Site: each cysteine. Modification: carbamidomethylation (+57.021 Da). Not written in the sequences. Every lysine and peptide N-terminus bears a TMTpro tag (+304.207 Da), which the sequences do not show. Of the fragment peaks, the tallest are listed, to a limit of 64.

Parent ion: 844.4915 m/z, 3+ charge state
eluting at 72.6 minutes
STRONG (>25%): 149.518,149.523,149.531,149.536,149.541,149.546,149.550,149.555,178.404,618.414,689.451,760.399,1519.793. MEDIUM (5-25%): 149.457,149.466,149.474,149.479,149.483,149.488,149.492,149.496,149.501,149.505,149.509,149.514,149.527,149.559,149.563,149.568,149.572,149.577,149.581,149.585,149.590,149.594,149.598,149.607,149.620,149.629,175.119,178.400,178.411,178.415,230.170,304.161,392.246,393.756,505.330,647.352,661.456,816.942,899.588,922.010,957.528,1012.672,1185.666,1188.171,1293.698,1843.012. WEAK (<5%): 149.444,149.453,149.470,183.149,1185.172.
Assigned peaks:
175.119,y1 +R
304.161,y2 +E
1293.698,y8
647.352,y8^2
1519.793,y10 +PE
760.399,y10^2
816.942,y11^2 +L
1843.012,y13 +PL
922.010,y13^2
957.528,y14^2 +A
392.246,b1 +S
505.330,b2 +L
618.414,b3 +L
689.451,b4 +A
899.588,b6 +PL
1012.672,b7 +L
661.456,a4
Sequences that fit:
* SLLAPLLPEGIKEEEER, probability 0.99
Mods: only the fixed ones | Chemical formula: C101[13C]14H193N23[15N]4O35 | Theoretical neutral mass: 2530.4503 Da | Bond coverage: 9 of 16 | Organism: Homo sapiens | Precursor neutral mass: 2530.453 Da

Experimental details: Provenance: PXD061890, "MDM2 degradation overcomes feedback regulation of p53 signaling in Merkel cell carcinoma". Origin (species): Homo sapiens. The sample was digested using trypsin. Spectra were acquired by HCD fragmentation; the instrument was Orbitrap Fusion Lumos.